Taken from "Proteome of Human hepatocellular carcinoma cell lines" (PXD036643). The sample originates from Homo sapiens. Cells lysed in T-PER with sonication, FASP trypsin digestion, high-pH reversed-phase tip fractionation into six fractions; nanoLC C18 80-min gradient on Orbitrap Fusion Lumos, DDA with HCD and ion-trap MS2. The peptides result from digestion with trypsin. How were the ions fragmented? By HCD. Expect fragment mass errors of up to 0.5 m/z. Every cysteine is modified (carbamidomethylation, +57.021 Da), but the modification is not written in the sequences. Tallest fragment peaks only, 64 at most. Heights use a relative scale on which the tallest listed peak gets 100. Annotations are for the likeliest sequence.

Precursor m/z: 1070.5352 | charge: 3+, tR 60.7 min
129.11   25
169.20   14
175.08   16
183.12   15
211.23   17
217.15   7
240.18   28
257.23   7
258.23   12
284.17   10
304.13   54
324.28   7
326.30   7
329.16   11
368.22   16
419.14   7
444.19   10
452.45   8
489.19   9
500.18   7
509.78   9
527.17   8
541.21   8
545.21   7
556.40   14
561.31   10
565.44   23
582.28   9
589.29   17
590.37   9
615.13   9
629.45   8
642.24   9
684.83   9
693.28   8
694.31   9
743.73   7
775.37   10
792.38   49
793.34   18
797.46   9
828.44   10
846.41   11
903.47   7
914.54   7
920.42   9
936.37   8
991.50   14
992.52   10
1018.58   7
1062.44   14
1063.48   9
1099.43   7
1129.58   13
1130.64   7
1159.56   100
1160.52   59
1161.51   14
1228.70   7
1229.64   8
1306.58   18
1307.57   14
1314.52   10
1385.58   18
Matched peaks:
y1: 175.08
b2-H2O: 240.18
b2: 258.23
y2: 304.13
y3: 419.14
y4: 582.28
b12²⁺: 694.31
y6-NH3: 775.37
y6: 792.38
y6 13C: 793.34
b7-H2O: 828.44
b7: 846.41
y7: 920.42
y8: 991.50
y8 13C: 992.52
y9: 1062.44
y9 13C: 1063.48
y10: 1159.56
y10 13C: 1160.52
y11: 1306.58
y11 13C: 1307.57
Best match: EKPLIQHPIDSQVAMSEFPAAQPLYDER (confidence 0.98)
Modified residues: none | Calculated monoisotopic mass: 3208.5863 Da | Precursor mass error: -0.8 ppm | Explained intensity: 52% | Cleavages seen: 13 of 27 | Organism: Homo sapiens | Order not fixed by the main ion series: E1-K2, P3-H7, P8-Q12, V13-E17, P23-L24